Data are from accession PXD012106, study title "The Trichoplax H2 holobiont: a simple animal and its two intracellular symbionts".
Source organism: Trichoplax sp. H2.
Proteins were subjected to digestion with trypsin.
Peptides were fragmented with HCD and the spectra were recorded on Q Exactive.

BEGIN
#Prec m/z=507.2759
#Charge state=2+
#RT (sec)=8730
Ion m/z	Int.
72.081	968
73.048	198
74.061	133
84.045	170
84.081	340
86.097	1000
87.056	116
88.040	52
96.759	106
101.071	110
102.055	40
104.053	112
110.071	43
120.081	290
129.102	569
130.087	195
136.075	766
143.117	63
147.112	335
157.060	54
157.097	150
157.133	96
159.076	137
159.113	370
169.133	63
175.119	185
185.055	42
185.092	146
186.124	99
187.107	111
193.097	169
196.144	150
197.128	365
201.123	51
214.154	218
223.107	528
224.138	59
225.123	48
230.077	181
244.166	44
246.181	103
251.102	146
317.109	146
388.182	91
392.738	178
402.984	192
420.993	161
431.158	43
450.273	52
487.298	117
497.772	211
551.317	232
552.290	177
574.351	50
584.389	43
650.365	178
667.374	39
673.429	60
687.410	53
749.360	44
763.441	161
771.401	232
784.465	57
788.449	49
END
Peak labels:
- 175.119: y1
- 487.298: y4
- 650.365: y5
- 763.441: y6
- 251.102: b2
- 223.107: a2
- 72.081: V immonium
- 86.097: L/I immonium
- 87.056: N immonium
- 136.075: Y immonium
First choice: SYLYNVVR [likely]; alternatively QLGYTGFVK with an M+1 precursor [long shot]